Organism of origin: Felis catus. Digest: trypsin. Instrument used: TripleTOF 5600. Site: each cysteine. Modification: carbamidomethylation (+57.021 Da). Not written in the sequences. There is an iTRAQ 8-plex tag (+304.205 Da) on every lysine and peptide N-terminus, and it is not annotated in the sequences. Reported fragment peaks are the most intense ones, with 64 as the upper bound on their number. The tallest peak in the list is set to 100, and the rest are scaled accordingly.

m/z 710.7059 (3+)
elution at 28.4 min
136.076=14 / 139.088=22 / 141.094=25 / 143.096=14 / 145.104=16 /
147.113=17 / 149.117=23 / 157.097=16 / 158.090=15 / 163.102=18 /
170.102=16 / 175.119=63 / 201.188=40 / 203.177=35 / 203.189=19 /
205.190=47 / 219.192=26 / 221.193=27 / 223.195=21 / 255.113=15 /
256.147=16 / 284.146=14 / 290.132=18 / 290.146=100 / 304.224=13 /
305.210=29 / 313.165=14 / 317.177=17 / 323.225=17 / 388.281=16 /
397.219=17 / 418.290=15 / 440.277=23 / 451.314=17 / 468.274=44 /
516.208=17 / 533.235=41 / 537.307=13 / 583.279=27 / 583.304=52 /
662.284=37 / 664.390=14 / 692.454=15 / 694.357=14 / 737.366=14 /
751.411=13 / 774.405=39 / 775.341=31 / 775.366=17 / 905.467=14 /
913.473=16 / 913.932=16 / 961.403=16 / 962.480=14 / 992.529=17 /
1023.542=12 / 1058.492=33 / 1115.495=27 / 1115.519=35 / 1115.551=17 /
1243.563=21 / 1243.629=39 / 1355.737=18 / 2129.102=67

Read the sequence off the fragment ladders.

The precursor ion (m/z 710.7059, charge 3+) has a neutral mass of 2129.096 Da.

From the C-terminus, the y series, with water plus one proton (19.018) as its origin:
y1 175.119: +156.101 = R
y2 290.146: +115.027 = D
y4 533.235: +243.089 = a mass that would fit D + Q, or E + N, or G + W
y5 662.284: +129.049 = E
y6 775.366: +113.082 = L/I
y8 1058.492: +283.126 = a mass that would fit P + W
y9 1115.519: +57.027 = G
Last y ion to MH+: 1014.58 = a stretch of undetermined residues

With a proton (1.007) as the starting point, the b ladder from the N-terminus reads:
b1 468.274: +467.267 = Y with the terminal +304.21
b2 583.304: +115.030 = D

b 583.304 plus y 1115.519 differs from the neutral mass plus two protons by 432.29 = K(+304.21)

These steps get as far as YDKG{283.126}LE{243.089}DR, leaving the gaps open. L = Leu or Ile.

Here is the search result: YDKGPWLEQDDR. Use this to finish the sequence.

283.126: PW, 283.132 by calculation
243.089: QD, 243.086 by calculation
The whole peptide comes to 2129.100 Da, against 2129.096 measured.

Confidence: 99%
Fragment ions: y1+ = 175.119, y2+ = 290.146, y4+ = 533.235, y5+ = 662.284, y6+ = 775.366, y8+ = 1058.492, y9+ = 1115.519, y10++ = 774.405, b1+ = 468.274, b2+ = 583.304, b6+ = 1355.737, y1-NH3+ = 158.090, y4-NH3+ = 516.208, a1+ = 440.277, immonium Y = 136.076